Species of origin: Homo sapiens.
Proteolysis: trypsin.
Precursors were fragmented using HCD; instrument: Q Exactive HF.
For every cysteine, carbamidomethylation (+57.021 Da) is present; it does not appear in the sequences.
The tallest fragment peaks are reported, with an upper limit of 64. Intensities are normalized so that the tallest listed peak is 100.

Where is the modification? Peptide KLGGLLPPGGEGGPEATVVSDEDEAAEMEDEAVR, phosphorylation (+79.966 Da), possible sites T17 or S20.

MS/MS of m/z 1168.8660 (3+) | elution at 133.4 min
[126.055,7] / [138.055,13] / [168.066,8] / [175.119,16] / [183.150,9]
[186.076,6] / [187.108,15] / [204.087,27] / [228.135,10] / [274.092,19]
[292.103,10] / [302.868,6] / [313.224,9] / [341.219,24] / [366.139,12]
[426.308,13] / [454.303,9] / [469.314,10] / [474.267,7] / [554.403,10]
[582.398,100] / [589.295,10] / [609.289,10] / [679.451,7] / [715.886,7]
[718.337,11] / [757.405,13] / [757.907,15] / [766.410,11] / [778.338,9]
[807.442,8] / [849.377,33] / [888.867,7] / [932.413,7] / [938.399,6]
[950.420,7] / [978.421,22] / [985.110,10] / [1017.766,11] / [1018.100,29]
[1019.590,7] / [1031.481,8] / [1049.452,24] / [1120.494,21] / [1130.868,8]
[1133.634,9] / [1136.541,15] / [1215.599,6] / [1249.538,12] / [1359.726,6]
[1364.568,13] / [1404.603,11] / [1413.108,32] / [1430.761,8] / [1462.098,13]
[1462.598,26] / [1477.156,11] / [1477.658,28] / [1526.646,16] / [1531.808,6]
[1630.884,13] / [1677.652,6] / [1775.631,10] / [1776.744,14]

There is a fit between b17++ at 766.410, b18 at 1630.884 and y15 at 1775.631 and S20, and none between b17++ at 766.410, b18 at 1630.884 and y15 at 1775.631 and T17. The modification is on S20: KLGGLLPPGGEGGPEATVVS[Phospho]DEDEAAEMEDEAVR.

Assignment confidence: 99%
Ion assignments: 175.119 is y1, 228.135 is internal-LGG, 341.219 is internal-LGGL, 469.314 is b5, 474.267 is y4, 554.403 is a6, 582.398 is b6, 589.295 is y5, 679.451 is b7, 715.886 is b16++, 718.337 is y6, 757.405 is b17-H2O++, 757.907 is b17-H2O++ 13C, 766.410 is b17++, 849.377 is y7, 888.867 is y16-H3PO4++, 938.399 is y17-H3PO4++, 978.421 is y8, 1019.590 is b11, 1049.452 is y9, 1120.494 is y10, 1133.634 is b13, 1249.538 is y11, 1359.726 is b15, 1364.568 is y12, 1413.108 is y28-H3PO4++, 1430.761 is b16, 1462.098 is y28++, 1462.598 is y28++ 13C, 1531.808 is b17, 1630.884 is b18, 1677.652 is y15-H3PO4, 1775.631 is y15